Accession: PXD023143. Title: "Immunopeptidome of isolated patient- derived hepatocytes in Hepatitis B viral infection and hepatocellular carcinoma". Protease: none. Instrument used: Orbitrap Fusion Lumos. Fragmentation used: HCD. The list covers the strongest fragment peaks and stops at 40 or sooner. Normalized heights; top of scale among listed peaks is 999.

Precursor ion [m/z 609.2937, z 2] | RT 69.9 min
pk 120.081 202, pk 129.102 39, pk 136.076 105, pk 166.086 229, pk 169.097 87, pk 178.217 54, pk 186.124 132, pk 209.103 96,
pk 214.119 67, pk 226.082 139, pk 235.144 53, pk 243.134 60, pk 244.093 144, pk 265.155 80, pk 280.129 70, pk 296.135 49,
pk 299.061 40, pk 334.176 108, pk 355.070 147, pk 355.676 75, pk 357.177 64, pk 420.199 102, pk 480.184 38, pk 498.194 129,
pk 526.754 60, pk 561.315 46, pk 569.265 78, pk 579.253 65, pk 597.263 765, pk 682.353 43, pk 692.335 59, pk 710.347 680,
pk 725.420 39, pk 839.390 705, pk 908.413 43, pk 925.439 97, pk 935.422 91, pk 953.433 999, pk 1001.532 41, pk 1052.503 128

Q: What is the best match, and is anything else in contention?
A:
- AHSSDVLENVF (confidence 0.99)

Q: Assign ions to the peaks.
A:
- 166.086: y1+
- 265.155: y2+
- 209.103: b2+
- 296.135: b3+
- 498.194: b5+
- 597.263: b6+
- 710.347: b7+
- 355.676: b7++
- 839.390: b8+
- 420.199: b8++
- 953.433: b9+
- 1052.503: b10+
- 526.754: b10++
- 480.184: b5-H2O+
- 579.253: b6-H2O+
- 692.335: b7-H2O+
- 935.422: b9-H2O+
- 569.265: a6+
- 682.353: a7+
- 925.439: a9+
- 186.124: NV-CO internal
- 214.119: NV internal
- 226.082: EN-H2O internal
- 243.134: LE internal
- 244.093: EN internal
- 357.177: LEN internal
- 120.081: F immonium

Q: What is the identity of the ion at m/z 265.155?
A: The peak at m/z 265.155 belongs to y2+, i.e. the last 2 residues (VF), charge 1+.

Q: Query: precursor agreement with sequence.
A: Calc. m/z 609.2935, error +0.4 ppm.

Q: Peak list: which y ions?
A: y1 and y2.